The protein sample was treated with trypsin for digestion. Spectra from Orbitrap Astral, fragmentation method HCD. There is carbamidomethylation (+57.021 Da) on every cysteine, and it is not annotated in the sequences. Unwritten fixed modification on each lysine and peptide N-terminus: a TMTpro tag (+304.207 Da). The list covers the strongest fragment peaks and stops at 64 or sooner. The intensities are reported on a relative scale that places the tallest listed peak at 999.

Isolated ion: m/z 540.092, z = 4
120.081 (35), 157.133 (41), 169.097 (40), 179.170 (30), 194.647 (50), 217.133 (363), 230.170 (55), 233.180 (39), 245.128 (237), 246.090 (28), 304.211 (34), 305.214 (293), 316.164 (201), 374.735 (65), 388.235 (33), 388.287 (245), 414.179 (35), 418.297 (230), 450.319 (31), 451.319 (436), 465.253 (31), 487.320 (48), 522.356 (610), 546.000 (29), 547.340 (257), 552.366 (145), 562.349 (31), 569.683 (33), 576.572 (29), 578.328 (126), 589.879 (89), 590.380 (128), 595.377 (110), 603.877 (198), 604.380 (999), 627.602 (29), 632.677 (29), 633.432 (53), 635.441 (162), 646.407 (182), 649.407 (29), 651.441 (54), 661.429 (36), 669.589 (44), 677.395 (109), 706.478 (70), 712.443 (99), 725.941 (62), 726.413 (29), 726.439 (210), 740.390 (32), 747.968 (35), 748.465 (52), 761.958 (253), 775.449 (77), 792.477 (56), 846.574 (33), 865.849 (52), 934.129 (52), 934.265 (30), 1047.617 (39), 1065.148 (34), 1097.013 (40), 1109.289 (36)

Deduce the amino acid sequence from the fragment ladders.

For precursor m/z 540.092 and charge 4+: neutral mass 2156.339 Da.

Reading the y ions from the C-terminus, with water plus a proton (19.018) as the start:
y1 451.319: +432.301 = K(+304.21)
y2 522.356: +71.037 = A
y3 635.441: +113.085 = L/I
y4 706.478: +71.037 = A
Gap between the last y ion and the whole peptide (MH+): 1450.87 = an unassigned stretch

From the N-terminus, the b series, with one proton (1.007) as its origin:
b1 418.297: +417.290 = L/I with the terminal +304.21
b2 547.340: +129.043 = E
b3 646.407: +99.067 = V
b4 775.449: +129.042 = E

b 775.449 plus y 706.478 differs from the neutral mass plus two protons by 676.43 = an unassigned stretch

Result: LEVE[676.43 Da]ALAK, incomplete where a mass is shown. Read L as L or I.

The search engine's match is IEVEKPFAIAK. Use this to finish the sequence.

- K[TMTpro]PF: calculated 676.423, observed 676.43
Total: 2156.339 Da calculated, 2156.339 Da from the precursor.

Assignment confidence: confident
Identified fragments:
  120.081 imm(F)
  217.133 internal PF-CO
  245.128 internal PF
  305.214 whole tag
  316.164 internal PFA
  418.297 b1
  451.319 y1
  522.356 y2
  547.340 b2
  562.349 internal EK
  595.377 b5-H2O^2+
  604.380 b5^2+
  635.441 y3
  646.407 b3
  706.478 y4
  726.439 b7^2+
  747.968 y8-NH3^2+
  748.465 internal KPFA
  761.958 b8^2+
  775.449 b4